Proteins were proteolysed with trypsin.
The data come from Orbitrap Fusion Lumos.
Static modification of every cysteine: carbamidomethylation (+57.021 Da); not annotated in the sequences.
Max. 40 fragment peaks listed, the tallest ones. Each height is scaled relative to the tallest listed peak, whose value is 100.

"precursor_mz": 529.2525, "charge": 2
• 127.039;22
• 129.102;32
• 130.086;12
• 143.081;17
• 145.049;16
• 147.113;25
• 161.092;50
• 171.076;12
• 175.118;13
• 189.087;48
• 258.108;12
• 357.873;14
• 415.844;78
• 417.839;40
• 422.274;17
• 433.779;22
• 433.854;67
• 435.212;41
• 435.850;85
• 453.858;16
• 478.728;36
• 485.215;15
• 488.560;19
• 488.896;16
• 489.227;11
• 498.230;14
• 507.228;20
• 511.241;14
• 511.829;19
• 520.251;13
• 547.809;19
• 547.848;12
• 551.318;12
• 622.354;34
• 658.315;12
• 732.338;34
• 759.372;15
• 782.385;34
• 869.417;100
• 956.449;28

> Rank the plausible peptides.
TSSCAEFKK - very strong, 99%

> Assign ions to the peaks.
129.102 y1-H2O, 130.086 y1-NH3, 147.113 y1, 161.092 a2, 171.076 b2-H2O, 189.087 b2, 258.108 b3-H2O, 422.274 y3, 435.212 y7^2, 478.728 y8^2, 520.251 p-H2O^2, 551.318 y4, 622.354 y5, 782.385 y6, 869.417 y7, 956.449 y8

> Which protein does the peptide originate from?
Hematopoietic progenitor cell antigen CD34 (CD34, P28906), residues 196 to 204.

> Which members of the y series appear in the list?
y1, y3, y4, y5, y6, y7 and y8.

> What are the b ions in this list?
b2.